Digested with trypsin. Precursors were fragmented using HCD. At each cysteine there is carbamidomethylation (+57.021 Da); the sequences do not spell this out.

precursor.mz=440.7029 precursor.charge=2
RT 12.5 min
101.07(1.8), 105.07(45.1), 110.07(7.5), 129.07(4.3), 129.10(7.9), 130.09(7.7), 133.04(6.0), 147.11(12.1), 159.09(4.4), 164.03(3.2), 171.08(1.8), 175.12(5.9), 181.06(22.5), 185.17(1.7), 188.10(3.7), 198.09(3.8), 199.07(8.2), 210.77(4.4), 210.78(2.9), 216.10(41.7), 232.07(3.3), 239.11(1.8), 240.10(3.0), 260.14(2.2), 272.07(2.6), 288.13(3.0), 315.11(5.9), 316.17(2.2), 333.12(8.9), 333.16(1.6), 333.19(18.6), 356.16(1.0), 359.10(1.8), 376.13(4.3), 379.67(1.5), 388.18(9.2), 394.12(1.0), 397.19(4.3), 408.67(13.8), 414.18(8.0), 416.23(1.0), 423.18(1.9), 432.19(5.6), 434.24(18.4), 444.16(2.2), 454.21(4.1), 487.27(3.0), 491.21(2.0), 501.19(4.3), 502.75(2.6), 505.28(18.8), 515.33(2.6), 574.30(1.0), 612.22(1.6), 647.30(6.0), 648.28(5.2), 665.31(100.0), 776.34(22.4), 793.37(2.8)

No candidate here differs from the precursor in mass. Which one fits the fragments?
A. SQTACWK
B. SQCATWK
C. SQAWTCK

B, SQCATWK. Looking at matched b and y ions, we get 8 for A, 10 for B and 6 for C.

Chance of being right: 0.99
Peak annotations: y5+ = 665.31 | b2+ = 216.10 | y6-NH3+ = 776.34 | y4+ = 505.28 | y2+ = 333.19 | y3+ = 434.24 | y1+ = 147.11 | y6-H2O++ = 388.18 | internal CAT = 333.12 | b2-NH3+ = 199.07 | y1-H2O+ = 129.10 | y1-NH3+ = 130.09 | y5-H2O+ = 647.30 | immonium C(cam) = 133.04 | internal CAT-H2O = 315.11 | p-NH3++ = 432.19 | y5-NH3+ = 648.28 | immonium W = 159.09 | b3+ = 376.13 | y6++ = 397.19 | b2-H2O+ = 198.09 | a2+ = 188.10 | internal CA = 232.07 | internal TW = 288.13 | y4-H2O+ = 487.27 | y6+ = 793.37 | internal TW-CO = 260.14 | y2-NH3+ = 316.17 | b3-NH3+ = 359.10 | immonium Q = 101.07 | y5++ = 333.16 | y3-H2O+ = 416.23